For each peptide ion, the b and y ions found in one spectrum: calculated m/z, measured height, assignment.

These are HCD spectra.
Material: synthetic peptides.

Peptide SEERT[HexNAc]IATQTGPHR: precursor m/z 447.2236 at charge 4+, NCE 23
<pre>
1. 175.119 11 [y1+]
2. 205.119 7 [y3++]
3. 217.082 28 [b2+]
4. 233.630 15 [y4++]
5. 284.154 17 [y5++]
6. 348.183 13 [y6++]
7. 398.707 31 [y7++]
8. 409.231 36 [y3+]
9. 434.225 34 [y8++]
10. 466.252 67 [y4+]
11. 502.226 5 [b4+]
12. 523.938 5 [y12+++]
13. 567.300 100 [y5+]
14. 695.358 32 [y6+]
15. 796.406 23 [y7+]
16. 867.443 35 [y8+]
</pre>

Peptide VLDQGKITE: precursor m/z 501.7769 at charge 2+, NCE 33
<pre>
1. 148.060 29 [y1+]
2. 213.160 63 [b2+]
3. 249.108 30 [y2+]
4. 328.187 14 [b3+]
5. 338.187 2 [y6++]
6. 362.192 4 [y3+]
7. 452.243 5 [y8++]
8. 456.245 4 [b4+]
9. 490.287 12 [y4+]
10. 547.309 53 [y5+]
11. 641.362 7 [b6+]
12. 675.367 27 [y6+]
13. 754.446 12 [b7+]
14. 790.394 100 [y7+]
15. 855.493 4 [b8+]
16. 903.478 26 [y8+]
</pre>

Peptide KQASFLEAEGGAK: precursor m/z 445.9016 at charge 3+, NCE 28
<pre>
1. 147.113 7 [y1+]
2. 218.150 5 [y2+]
3. 257.161 2 [b2+]
4. 266.640 4 [y6++]
5. 275.171 7 [y3+]
6. 328.198 3 [b3+]
7. 332.193 42 [y4+]
8. 338.195 2 [b6++]
9. 387.703 3 [y8++]
10. 402.716 2 [b7++]
11. 415.230 11 [b4+]
12. 461.235 28 [y5+]
13. 532.273 77 [y6+]
14. 562.298 100 [b5+]
15. 661.315 81 [y7+]
16. 675.382 32 [b6+]
17. 774.399 7 [y8+]
18. 804.425 11 [b7+]
19. 875.462 2 [b8+]
</pre>

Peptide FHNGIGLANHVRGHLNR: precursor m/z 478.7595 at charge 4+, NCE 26
<pre>
1. 175.119 8 [y1+]
2. 285.135 50 [b2+]
3. 330.190 6 [y8+++]
4. 368.204 7 [y9+++]
5. 376.717 3 [y6++]
6. 391.883 15 [y10+++]
7. 399.178 3 [b3+]
8. 426.252 20 [y7++]
9. 429.578 10 [y11+++]
10. 448.585 18 [y12+++]
11. 456.199 10 [b4+]
12. 486.280 3 [y13+++]
13. 494.781 27 [y8++]
14. 505.287 12 [y14+++]
15. 543.301 31 [y15+++]
16. 551.802 49 [y9++]
17. 569.283 3 [b5+]
18. 587.321 72 [y10++]
19. 588.987 12 [y16+++]
20. 626.305 25 [b6+]
21. 643.863 14 [y11++]
22. 672.374 100 [y12++]
23. 728.916 3 [y13++]
24. 739.389 10 [b7+]
25. 757.427 7 [y14++]
</pre>

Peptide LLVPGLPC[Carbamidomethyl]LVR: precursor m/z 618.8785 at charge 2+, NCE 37
<pre>
1. 175.119 8 [y1+]
2. 227.175 59 [b2+]
3. 274.187 1 [y2+]
4. 322.681 10 [y5++]
5. 326.244 1 [b3+]
6. 379.223 2 [y6++]
7. 387.271 2 [y3+]
8. 456.260 15 [y8++]
9. 547.302 4 [y4+]
10. 644.355 67 [y5+]
11. 757.439 6 [y6+]
12. 814.460 23 [y7+]
13. 911.513 100 [y8+]
14. 1010.582 8 [y9+]
</pre>

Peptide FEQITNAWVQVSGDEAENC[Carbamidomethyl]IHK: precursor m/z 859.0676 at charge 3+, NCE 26
<pre>
1. 147.113 5 [y1+]
2. 277.118 39 [b2+]
3. 284.172 6 [y2+]
4. 405.177 79 [b3+]
5. 518.261 17 [b4+]
6. 557.286 3 [y4+]
7. 586.754 4 [y10++]
8. 619.309 6 [b5+]
9. 630.270 19 [y11++]
10. 671.329 16 [y5+]
11. 679.804 12 [y12++]
12. 743.833 23 [y13++]
13. 793.367 27 [y14++]
14. 800.372 11 [y6+]
15. 804.389 12 [b7+]
16. 871.409 15 [y7+]
17. 886.407 50 [y15++]
18. 921.926 26 [y16++]
19. 978.947 42 [y17++]
20. 990.468 7 [b8+]
21. 1000.452 12 [y8+]
22. 1029.471 100 [y18++]
23. 1086.013 46 [y19++]
24. 1115.479 6 [y9+]
25. 1150.042 24 [y20++]
26. 1172.500 32 [y10+]
27. 1214.563 4 [y21++]
28. 1259.532 66 [y11+]
29. 1358.600 27 [y12+]
30. 1486.659 24 [y13+]
31. 1585.728 12 [y14+]
</pre>

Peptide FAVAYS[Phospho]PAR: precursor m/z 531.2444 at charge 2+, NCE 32
<pre>
1. 175.119 11 [y1+]
2. 219.113 100 [b2+]
3. 246.156 2 [y2+]
4. 318.181 23 [b3+]
5. 337.139 8 [y5++]
6. 343.209 42 [y3+]
7. 372.657 4 [y6++]
8. 389.218 4 [b4+]
9. 422.192 5 [y7++]
10. 510.207 11 [y4+]
11. 673.271 25 [y5+]
12. 744.308 61 [y6+]
13. 843.376 37 [y7+]
14. 914.413 13 [y8+]
</pre>

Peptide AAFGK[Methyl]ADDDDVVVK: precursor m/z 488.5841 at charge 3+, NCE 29
<pre>
1. 143.081 18 [b2+]
2. 147.113 13 [y1+]
3. 246.181 15 [y2+]
4. 345.250 6 [y3+]
5. 444.318 7 [y4+]
6. 559.345 3 [y5+]
7. 587.801 32 [y11++]
8. 661.335 100 [y12++]
9. 674.372 3 [y6+]
10. 696.854 26 [y13++]
11. 789.399 1 [y7+]
12. 904.426 2 [y8+]
13. 975.463 3 [y9+]
14. 1020.427 2 [b10+]
</pre>

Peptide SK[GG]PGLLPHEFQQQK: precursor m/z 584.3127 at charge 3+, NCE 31
<pre>
1. 147.113 4 [y1+]
2. 214.119 2 [b3++]
3. 275.171 3 [y2+]
4. 330.177 22 [b2+]
5. 403.230 2 [y3+]
6. 472.733 6 [y7++]
7. 521.259 16 [y8++]
8. 531.289 2 [y4+]
9. 577.801 6 [y9++]
10. 597.336 2 [b5+]
11. 634.343 1 [y10++]
12. 662.854 6 [y11++]
13. 678.357 8 [y5+]
14. 710.420 2 [b6+]
15. 711.380 100 [y12++]
16. 807.400 8 [y6+]
17. 944.458 6 [y7+]
18. 1041.511 50 [y8+]
19. 1154.595 2 [y9+]
20. 1324.701 1 [y11+]
</pre>

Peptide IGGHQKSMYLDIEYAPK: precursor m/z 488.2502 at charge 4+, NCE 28
<pre>
1. 147.113 9 [y1+]
2. 171.113 3 [b2+]
3. 239.637 5 [y4++]
4. 244.166 93 [y2+]
5. 315.203 21 [y3+]
6. 360.700 3 [y6++]
7. 365.193 4 [b4+]
8. 410.869 5 [b11+++]
9. 420.213 3 [b8++]
10. 478.266 60 [y4+]
11. 493.252 8 [b5+]
12. 501.745 21 [b9++]
13. 558.287 12 [b10++]
14. 607.309 56 [y5+]
15. 612.970 1 [y16+++]
16. 615.800 100 [b11++]
17. 621.347 3 [b6+]
18. 672.342 16 [b12++]
19. 708.379 4 [b7+]
20. 720.393 13 [y6+]
21. 736.864 2 [b13++]
22. 835.420 12 [y7+]
23. 839.419 6 [b8+]
24. 948.504 1 [y8+]
25. 1002.483 6 [b9+]
26. 1115.567 1 [b10+]
27. 1230.594 6 [b11+]
</pre>